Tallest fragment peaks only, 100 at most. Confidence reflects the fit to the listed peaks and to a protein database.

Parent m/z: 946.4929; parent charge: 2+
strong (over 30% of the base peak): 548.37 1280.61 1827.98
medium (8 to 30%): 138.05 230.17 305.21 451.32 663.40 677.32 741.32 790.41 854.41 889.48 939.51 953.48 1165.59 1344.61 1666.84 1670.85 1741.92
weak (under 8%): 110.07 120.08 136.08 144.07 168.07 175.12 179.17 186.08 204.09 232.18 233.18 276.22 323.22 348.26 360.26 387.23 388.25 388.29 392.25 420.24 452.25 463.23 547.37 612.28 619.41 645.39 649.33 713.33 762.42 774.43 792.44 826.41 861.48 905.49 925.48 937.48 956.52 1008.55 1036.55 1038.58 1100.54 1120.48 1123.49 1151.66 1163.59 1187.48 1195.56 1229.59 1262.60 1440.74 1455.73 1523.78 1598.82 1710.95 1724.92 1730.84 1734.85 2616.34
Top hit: [TMTpro]-M[Oxidation]C[Carbamidomethyl]EIVFEDPK[TMTpro]
Reliability: 0.99
Monoisotopic mass: 1890.9717 Da | Share of listed intensity explained: 61% | Bonds covered: 9 of 9 | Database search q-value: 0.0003
Peak annotations: y1 (451.32); y2 (548.37); y3 (663.40); y4 (792.44); y5 (939.51); y6 (1038.58); y7 (1151.66); y9 (1440.74); b1 (452.25); b2 (612.28); b3 (741.32); b4 (854.41); b5 (953.48); b6 (1100.54); b7 (1229.59); b8 (1344.61); y3-H2O (645.39); y4-H2O (774.43); b3-CH4SO (677.32); b4-CH4SO (790.41); b5-CH4SO (889.48); b6-CH4SO (1036.55); b7-CH4SO (1165.59); b8-CH4SO (1280.61); a3 (713.33); a4 (826.41); a5 (925.48); precursor-H2O^2+ (937.48); immonium F (120.08); tag ion (305.21)

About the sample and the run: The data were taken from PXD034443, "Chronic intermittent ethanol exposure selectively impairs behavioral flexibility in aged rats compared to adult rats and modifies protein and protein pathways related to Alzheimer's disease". Sample from Rattus norvegicus. Experimental condition: material: hippocampus; time: aged (70 weeks old at start); tmt mix: ethanol gavage and water gavage rats; fraction: 18. Enzyme: trypsin. Data acquired on Q Exactive HF.